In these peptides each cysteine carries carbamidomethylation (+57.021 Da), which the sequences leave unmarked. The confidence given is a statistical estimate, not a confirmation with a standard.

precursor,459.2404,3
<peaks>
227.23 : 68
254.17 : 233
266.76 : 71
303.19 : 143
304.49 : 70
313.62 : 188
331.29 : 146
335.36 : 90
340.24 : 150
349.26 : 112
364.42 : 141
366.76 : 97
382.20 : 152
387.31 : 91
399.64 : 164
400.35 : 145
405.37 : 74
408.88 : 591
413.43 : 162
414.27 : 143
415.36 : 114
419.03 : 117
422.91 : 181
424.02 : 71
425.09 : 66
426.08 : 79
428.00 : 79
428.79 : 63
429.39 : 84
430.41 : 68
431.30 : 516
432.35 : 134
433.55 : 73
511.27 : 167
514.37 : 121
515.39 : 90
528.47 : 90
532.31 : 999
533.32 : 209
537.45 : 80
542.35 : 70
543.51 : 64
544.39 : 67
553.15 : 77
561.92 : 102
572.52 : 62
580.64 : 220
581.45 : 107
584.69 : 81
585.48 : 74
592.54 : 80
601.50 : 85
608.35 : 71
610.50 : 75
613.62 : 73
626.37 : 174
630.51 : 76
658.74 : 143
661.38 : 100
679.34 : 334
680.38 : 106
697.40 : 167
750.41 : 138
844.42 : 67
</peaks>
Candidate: RPKEDAFTQQR
How sure: firm, 99%
Other candidates: nothing close
Modifications: none
Monoisotopic mass: 1374.7004 Da
Precursor mass error: -0.8 ppm
Matched intensity: 52%
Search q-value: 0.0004
Taxon: Saccharomyces cerevisiae
Order not shown by the fragments: Q10-R11
Peak assignments:
254.17 → b2+
266.76 → y4++
303.19 → y2+
313.62 → b5++
340.24 → y5++ or b6-H2O++
349.26 → b6++
382.20 → b3+
422.91 → b7++
431.30 → y3+
432.35 → y3+ 13C
511.27 → b4+
528.47 → b9-H2O++
532.31 → y4+
533.32 → y4+ 13C
537.45 → b9++
561.92 → y9++
601.50 → b10++ or y10-H2O++
608.35 → b5-H2O+
610.50 → y10++
626.37 → b5+
679.34 → y5+
680.38 → y5+ 13C
697.40 → b6+
750.41 → y6+
844.42 → b7+

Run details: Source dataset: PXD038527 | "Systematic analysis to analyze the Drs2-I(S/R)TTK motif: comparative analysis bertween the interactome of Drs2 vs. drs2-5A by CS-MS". The sample is from Saccharomyces cerevisiae. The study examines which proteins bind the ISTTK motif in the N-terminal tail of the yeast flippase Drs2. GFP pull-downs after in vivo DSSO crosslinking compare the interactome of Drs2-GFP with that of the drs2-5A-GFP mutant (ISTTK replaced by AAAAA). Sample details: material: cells; treatment: DSSO crosslinking 2.5 mM; extract: GFP-Trap pull-down. Proteins were cut into peptides with trypsin. For these measurements the instrument was LTQ Orbitrap Velos and fragmentation was done by CID. Fragment masses are of low resolution, good to about 0.5 m/z.